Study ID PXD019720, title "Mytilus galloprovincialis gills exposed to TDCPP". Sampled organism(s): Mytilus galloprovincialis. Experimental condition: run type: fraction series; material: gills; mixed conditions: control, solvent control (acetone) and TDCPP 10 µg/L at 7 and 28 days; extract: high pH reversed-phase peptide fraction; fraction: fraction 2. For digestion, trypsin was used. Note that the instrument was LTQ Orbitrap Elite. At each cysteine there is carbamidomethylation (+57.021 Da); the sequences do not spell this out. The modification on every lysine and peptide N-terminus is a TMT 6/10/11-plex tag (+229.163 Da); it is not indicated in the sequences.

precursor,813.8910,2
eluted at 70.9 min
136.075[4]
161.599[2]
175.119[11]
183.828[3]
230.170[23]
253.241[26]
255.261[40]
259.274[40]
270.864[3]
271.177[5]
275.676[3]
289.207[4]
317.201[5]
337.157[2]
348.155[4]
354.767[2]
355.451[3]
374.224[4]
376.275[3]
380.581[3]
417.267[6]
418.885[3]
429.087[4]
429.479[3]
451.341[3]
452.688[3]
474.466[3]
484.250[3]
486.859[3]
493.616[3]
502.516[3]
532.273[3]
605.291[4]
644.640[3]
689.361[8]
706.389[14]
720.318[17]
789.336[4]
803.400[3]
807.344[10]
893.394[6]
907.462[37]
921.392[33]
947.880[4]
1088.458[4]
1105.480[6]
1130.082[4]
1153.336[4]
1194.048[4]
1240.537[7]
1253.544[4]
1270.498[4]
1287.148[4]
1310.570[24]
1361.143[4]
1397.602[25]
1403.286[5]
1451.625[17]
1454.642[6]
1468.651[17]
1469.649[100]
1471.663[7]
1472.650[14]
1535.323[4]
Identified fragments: 175.119 [y1 +R]; 706.389 [y6]; 907.462 [y8 +SN]; 1253.544 [y11 +ACD]; 1310.570 [y12 +G]; 317.201 [b1 +S]; 374.224 [b2 +G]; 605.291 [b4 +AC]; 720.318 [b5 +D]; 807.344 [b6 +S]; 921.392 [b7 +N]; 1105.480 [b9 +PS]; 271.177 [y2-NH3]; 689.361 [y6-NH3]; 803.400 [y7-NH3]; 789.336 [b6-H2O]; 1088.458 [b9-NH3]; 289.207 [a1]; 417.267 [a3]; 893.394 [a7]; 348.155 [internal PSY]; 532.273 [internal PSYAL]; 136.075 [imm(Y)]; 230.170 [tag ion]
Call: SGACDSNPSYALR, secure, 99%
Chemical formula: C64[13C]4H108N19[15N]O24S; Monoisotopic mass: 1625.7671 Da; Mass error: +0.2 ppm; Taxon: Mytilus galloprovincialis; Neutral mass: 1625.767 Da; Stretches of unproven order: A3-C4, P8-S9, Y10-L12